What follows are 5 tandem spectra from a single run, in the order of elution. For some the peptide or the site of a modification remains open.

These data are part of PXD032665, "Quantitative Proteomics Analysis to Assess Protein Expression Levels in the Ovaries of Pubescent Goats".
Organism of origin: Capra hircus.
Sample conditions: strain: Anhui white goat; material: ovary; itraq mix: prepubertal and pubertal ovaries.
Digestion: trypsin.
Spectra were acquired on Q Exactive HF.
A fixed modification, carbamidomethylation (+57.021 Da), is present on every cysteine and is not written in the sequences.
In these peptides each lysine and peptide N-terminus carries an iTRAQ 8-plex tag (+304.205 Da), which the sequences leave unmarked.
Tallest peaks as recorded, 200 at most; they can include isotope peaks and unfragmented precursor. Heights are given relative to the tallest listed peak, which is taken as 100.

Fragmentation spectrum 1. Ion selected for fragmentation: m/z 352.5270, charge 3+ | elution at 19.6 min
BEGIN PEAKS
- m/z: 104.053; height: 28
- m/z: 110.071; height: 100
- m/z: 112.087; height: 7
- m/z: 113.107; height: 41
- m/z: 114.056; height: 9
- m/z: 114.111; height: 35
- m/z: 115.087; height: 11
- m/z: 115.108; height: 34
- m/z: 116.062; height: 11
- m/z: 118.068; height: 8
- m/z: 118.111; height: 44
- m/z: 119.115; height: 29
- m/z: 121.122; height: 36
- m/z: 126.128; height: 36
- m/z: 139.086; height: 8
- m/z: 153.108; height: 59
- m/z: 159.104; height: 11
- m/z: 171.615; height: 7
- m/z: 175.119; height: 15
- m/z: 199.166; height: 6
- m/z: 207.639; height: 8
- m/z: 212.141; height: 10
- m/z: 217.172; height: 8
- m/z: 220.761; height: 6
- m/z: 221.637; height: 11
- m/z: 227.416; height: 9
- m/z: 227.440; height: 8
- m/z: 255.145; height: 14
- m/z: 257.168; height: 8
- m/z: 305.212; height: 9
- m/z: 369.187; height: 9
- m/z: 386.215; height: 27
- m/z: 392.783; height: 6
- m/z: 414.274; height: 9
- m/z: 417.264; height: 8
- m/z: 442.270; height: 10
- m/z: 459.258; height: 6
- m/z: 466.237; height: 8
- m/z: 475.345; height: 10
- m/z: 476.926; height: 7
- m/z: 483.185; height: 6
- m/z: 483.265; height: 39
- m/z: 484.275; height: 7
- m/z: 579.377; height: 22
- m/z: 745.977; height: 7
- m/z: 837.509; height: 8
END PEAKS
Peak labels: y1 (175.119), y4 (386.215), y5 (483.265), b1 (442.270), b1²⁺ (221.637), y2-NH3 (255.145), y4-NH3 (369.187), y5-NH3 (466.237), a1 (414.274), M immonium (104.053), H immonium (110.071), R-NH3 immonium (112.087), cleaved tag (305.212), tag reporter (113.107), tag reporter (114.111), tag reporter (115.108), tag reporter (118.111), tag reporter (119.115), tag reporter (121.122)
Likeliest peptide: HMPGGPR, 0.70

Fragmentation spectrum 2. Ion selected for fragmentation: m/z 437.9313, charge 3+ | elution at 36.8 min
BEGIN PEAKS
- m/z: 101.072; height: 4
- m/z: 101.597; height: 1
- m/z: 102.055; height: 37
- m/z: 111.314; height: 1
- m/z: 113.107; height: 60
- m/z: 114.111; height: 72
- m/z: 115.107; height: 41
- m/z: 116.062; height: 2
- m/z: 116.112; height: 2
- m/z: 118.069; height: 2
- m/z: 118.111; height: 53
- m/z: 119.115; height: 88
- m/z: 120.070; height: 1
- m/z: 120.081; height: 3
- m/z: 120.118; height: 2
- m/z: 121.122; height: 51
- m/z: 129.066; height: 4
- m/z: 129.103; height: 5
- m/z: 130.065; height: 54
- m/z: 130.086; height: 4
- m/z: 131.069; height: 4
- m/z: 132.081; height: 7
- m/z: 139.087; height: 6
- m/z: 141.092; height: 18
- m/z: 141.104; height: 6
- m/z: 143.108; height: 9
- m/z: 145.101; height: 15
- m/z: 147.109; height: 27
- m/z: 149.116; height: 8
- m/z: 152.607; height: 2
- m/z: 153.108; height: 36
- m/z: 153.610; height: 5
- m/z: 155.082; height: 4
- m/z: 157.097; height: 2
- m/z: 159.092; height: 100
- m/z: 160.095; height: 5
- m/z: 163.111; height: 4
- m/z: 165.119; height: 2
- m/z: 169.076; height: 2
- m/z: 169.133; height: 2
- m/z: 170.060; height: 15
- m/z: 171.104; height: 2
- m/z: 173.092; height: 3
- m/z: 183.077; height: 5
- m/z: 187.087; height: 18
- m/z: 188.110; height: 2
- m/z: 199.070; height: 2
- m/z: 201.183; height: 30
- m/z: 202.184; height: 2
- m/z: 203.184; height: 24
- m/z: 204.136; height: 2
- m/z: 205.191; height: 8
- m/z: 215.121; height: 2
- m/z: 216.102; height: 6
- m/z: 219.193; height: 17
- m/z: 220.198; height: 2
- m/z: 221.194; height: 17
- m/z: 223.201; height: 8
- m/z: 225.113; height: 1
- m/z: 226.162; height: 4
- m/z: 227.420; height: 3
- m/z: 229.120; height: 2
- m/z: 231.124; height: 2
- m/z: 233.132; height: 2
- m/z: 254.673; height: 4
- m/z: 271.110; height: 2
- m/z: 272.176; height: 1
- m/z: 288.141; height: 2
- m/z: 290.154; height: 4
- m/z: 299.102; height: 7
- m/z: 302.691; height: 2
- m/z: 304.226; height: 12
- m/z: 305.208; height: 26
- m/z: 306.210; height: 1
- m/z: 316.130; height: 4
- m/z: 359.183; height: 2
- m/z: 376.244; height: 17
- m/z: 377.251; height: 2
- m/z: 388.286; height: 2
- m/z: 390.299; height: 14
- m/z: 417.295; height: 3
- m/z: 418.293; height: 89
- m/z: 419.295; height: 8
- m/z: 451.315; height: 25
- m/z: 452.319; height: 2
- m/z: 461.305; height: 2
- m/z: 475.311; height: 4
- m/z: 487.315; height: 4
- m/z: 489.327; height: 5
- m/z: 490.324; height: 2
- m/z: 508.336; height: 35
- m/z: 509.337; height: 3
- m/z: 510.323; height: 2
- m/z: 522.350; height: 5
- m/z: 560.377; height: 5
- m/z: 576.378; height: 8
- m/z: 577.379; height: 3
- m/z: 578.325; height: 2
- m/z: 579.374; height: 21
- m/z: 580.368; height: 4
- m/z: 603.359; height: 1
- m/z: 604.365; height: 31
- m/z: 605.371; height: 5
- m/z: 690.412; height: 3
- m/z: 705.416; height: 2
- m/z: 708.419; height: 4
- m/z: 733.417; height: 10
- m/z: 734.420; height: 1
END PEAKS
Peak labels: y1 (451.315), y1²⁺ (226.162), y2 (508.336), y2²⁺ (254.673), y3 (579.374), y4 (708.419), b1 (376.244), b2 (475.311), b3 (604.365), y2-H2O (490.324), y4-H2O (690.412), E immonium (102.055), tag reporter (113.107), tag reporter (114.111), tag reporter (115.107), tag reporter (116.112), tag reporter (118.111), tag reporter (119.115), tag reporter (120.118), tag reporter (121.122), b1 13C (377.251), y1 13C (452.319), y2 13C (509.337), b3 13C (605.371)
Likeliest peptide: AVEEAGK, 0.65

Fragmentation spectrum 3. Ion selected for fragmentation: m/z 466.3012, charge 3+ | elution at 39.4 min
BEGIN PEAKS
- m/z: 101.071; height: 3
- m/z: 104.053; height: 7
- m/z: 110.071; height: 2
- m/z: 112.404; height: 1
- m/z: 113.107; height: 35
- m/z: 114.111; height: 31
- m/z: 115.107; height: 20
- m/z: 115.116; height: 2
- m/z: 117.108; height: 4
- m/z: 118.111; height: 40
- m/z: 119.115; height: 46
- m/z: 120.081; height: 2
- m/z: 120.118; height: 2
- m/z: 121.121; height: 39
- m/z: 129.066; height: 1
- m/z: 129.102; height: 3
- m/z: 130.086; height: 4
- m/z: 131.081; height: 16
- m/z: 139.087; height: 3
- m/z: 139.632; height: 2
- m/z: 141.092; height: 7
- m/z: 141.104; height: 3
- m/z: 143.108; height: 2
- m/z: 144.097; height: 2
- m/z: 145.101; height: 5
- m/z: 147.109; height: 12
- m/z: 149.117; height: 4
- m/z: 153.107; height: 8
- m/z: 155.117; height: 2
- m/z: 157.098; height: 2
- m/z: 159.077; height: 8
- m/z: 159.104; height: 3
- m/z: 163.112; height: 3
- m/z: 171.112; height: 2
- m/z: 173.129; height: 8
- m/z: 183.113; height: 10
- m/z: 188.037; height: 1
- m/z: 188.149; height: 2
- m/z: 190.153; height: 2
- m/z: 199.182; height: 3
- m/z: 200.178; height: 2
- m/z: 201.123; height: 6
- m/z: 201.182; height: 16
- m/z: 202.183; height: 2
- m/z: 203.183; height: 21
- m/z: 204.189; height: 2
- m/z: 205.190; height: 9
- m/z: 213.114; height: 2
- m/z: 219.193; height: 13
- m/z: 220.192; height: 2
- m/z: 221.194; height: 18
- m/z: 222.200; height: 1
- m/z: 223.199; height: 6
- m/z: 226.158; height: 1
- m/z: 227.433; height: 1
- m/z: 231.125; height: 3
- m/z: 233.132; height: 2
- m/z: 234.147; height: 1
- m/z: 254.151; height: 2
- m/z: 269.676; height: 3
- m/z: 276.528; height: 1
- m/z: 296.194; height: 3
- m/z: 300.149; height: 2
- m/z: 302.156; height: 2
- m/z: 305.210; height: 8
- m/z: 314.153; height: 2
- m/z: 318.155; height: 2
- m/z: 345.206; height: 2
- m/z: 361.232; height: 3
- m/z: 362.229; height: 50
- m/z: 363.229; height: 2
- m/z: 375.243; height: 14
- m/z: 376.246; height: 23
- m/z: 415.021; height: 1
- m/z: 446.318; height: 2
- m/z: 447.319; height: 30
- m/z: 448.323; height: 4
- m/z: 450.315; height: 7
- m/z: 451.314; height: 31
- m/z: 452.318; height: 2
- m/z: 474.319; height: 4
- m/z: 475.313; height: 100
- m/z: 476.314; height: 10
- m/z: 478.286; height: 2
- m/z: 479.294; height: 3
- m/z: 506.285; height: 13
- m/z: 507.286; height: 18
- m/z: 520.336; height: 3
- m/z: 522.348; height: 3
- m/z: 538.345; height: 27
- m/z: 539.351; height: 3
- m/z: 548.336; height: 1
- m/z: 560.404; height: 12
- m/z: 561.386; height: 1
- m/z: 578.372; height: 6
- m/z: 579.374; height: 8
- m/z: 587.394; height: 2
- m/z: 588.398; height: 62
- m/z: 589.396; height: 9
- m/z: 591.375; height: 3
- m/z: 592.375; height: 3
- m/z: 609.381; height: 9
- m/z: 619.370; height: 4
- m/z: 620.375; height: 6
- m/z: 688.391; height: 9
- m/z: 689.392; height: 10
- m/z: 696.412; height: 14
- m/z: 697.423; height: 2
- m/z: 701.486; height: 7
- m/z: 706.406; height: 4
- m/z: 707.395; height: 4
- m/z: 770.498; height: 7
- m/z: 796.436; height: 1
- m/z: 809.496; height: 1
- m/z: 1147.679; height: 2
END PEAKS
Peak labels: y1 (451.314), y1²⁺ (226.158), y2 (538.345), y2²⁺ (269.676), y3 (609.381), y4 (696.412), y5 (809.496), b1 (362.229), b2 (475.313), b3 (588.398), b4 (701.486), y2-H2O (520.336), y3-H2O (591.375), b5-H2O (770.498), a2 (447.319), a3 (560.404), int LS-CO (173.129), int LS-H2O (183.113), int LS (201.123), cleaved tag (305.210), tag reporter (113.107), tag reporter (114.111), tag reporter (115.107), tag reporter (115.116), tag reporter (117.108), tag reporter (118.111), tag reporter (119.115), tag reporter (120.118), tag reporter (121.121), b1 13C (363.229), a2 13C (448.323), y1 13C (452.318), b2 13C (476.314), y2 13C (539.351), b3 13C (589.396)
Likeliest peptide: GLLLSASK, 0.95
Calculated mass: 1395.8911 Da | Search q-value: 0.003

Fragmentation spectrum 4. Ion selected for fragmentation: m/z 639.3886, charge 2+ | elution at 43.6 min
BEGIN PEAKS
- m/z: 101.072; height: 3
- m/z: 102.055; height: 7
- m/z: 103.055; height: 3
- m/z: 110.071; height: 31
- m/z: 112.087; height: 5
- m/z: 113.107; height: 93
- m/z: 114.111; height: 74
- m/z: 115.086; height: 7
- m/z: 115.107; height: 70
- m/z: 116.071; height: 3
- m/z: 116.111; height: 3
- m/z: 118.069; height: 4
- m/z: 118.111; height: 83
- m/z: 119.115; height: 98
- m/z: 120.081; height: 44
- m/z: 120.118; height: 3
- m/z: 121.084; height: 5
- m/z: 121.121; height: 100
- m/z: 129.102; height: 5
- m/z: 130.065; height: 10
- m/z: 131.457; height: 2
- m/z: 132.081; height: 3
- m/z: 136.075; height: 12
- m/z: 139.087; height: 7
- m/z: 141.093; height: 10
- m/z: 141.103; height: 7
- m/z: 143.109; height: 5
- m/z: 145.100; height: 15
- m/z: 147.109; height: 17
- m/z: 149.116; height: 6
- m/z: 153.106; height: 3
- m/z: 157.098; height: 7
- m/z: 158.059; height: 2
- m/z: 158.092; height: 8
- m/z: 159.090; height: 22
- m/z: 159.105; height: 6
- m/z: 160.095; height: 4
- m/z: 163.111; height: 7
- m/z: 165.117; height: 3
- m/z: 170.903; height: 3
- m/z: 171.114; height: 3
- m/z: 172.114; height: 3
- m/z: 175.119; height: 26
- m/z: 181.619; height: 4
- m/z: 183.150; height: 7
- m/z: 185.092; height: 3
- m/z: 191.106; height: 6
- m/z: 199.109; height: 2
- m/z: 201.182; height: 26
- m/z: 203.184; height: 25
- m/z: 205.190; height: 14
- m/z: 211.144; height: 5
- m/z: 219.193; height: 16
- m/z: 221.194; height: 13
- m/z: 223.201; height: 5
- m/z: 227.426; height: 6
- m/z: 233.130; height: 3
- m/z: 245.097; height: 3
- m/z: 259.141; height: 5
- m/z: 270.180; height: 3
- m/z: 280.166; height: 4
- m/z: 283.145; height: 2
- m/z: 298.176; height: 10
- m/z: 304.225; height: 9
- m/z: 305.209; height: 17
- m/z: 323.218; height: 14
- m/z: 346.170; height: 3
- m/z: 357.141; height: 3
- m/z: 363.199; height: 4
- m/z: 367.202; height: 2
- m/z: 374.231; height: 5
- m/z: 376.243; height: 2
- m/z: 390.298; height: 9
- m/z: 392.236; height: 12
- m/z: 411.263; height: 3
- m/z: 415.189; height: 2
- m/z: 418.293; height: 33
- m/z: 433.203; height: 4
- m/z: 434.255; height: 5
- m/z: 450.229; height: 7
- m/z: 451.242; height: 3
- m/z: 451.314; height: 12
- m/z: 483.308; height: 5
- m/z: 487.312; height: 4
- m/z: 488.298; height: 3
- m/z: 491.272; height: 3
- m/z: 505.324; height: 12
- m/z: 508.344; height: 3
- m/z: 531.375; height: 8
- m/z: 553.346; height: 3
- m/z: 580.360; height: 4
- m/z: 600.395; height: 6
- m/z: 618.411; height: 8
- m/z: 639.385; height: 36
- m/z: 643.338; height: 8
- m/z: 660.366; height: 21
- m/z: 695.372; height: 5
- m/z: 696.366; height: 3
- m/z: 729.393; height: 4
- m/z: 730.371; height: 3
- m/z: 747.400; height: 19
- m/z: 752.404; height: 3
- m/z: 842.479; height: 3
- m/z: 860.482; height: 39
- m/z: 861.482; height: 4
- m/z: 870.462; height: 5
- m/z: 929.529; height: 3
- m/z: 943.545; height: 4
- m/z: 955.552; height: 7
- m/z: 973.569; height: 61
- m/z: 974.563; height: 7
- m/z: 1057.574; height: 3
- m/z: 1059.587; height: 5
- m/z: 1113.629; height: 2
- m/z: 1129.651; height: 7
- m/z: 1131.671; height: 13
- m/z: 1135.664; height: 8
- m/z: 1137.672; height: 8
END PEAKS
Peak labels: y1 (175.119), y3 (363.199), y4 (450.229), y6 (660.366), y7 (747.400), y8 (860.482), b1 (418.293), b2 (531.375), b3 (618.411), y1-NH3 (158.092), y2-NH3 (259.141), y3-NH3 (346.170), y4-NH3 (433.203), y6-NH3 (643.338), y7-H2O (729.393), y7-NH3 (730.371), y8-H2O (842.479), b3-H2O (600.395), a1 (390.298), precursor²⁺ (639.385), int LSP-H2O (280.166), int LSP (298.176), int LSPL (411.263), R-NH3 immonium (112.087), tag reporter (113.107), tag reporter (114.111), tag reporter (115.107), tag reporter (116.111), tag reporter (118.111), tag reporter (119.115), tag reporter (120.118), tag reporter (121.121), y8 13C (861.482)
Likeliest peptide: LLSPLSSTR, 0.85
Calculated mass: 1276.7658 Da | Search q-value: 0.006

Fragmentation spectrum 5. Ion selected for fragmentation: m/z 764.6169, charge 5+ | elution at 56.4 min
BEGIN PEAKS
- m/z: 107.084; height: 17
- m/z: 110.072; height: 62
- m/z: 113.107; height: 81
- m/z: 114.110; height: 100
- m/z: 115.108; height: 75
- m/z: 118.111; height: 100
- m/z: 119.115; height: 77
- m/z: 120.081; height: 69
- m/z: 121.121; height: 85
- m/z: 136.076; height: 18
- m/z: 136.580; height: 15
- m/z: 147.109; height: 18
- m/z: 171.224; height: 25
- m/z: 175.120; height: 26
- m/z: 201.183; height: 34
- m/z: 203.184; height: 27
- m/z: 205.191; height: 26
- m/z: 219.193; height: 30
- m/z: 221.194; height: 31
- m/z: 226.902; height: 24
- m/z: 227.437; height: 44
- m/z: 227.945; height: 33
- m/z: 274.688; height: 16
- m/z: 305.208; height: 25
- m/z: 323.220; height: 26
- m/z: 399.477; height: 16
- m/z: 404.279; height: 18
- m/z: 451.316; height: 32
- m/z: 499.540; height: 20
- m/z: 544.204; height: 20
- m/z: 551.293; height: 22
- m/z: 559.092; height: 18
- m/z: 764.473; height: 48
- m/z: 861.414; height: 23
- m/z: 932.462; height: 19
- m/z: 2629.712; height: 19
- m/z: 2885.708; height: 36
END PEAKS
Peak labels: nothing assigned
Likeliest peptide: not identified